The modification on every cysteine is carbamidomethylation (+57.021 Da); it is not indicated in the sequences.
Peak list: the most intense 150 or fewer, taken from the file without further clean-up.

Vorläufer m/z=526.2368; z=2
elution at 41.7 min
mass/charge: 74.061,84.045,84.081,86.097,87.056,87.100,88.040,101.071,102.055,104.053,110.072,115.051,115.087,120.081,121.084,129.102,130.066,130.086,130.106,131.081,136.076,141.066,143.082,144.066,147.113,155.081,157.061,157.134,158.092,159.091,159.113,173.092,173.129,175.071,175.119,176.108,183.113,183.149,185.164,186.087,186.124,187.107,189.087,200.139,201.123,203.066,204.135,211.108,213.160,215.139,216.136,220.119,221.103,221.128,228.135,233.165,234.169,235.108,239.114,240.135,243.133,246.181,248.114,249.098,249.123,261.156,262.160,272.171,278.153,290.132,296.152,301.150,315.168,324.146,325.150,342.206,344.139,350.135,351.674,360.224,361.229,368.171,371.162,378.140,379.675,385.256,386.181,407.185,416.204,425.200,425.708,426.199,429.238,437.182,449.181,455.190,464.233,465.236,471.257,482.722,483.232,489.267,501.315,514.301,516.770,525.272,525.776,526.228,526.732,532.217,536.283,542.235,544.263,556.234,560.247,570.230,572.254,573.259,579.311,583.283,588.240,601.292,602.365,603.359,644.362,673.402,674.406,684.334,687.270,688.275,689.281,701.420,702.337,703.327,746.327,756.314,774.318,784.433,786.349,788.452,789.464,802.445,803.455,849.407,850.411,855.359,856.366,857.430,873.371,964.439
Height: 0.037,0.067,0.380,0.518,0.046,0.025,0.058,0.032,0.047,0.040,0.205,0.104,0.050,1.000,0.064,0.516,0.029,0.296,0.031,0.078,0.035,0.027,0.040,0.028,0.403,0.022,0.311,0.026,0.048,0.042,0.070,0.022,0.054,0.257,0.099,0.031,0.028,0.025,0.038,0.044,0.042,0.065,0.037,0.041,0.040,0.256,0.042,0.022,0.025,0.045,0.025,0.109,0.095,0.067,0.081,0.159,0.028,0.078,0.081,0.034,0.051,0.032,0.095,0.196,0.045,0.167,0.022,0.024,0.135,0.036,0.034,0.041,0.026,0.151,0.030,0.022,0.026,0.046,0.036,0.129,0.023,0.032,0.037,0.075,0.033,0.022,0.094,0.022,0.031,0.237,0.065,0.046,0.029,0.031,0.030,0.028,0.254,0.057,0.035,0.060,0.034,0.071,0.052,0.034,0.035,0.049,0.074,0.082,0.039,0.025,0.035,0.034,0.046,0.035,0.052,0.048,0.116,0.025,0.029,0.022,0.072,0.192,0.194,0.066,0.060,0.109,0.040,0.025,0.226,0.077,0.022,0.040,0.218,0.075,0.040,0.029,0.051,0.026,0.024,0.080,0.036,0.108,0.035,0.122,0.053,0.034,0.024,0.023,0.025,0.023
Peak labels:
147.11,y1 +K
278.15,y2 +M
464.23,y3 +W
601.29,y4 +H
301.15,y4^2+
702.34,y5 +T
351.67,y5^2+
849.41,y6 +F
964.44,y7 +D
482.72,y7^2+
203.07,b2 +SD
350.14,b3 +F
588.24,b5 +TH
774.32,b6 +W
129.10,y1-H2O
130.09,y1-NH3
583.28,y4-H2O
684.33,y5-H2O
416.20,y6-H2O^2+
570.23,b5-H2O
756.31,b6-H2O
175.07,a2
560.25,a5
746.33,a6
368.17,int(FTH-H2O)
386.18,int(FTH)
556.23,int(THWM)
74.06,T immonium
84.08,K-NH3 immonium
88.04,D immonium
104.05,M immonium
110.07,H immonium
120.08,F immonium
159.09,W immonium
121.08,F immonium 13C
130.11,y1-H2O 13C
465.24,y3 13C
850.41,y6 13C
Best match: SDFTHWMK (99%)
Molecular formula: C48H66N12O13S; Calculated monoisotopic mass: 1050.4593 Da; Matched intensity: 43%; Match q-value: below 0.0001; Protein's organism: Mus musculus; Order not shown by the fragments: none

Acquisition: Organism(s): Mus musculus. The study examines brain proteome changes in a creatine transporter (Slc6a8) knockout mouse model of creatine transporter deficiency and the effect of intranasal dodecyl creatine ester treatment. Label-free proteomics was done on cortex, hippocampus, cerebellum, brain stem and muscle from wild-type, vehicle-treated knockout and treated knockout mice (8 per group). This run set holds vehicle-treated knockout and wild-type mice. Digestion enzyme: trypsin. The fragmentation method was HCD, and the measurements were made on Q Exactive HF.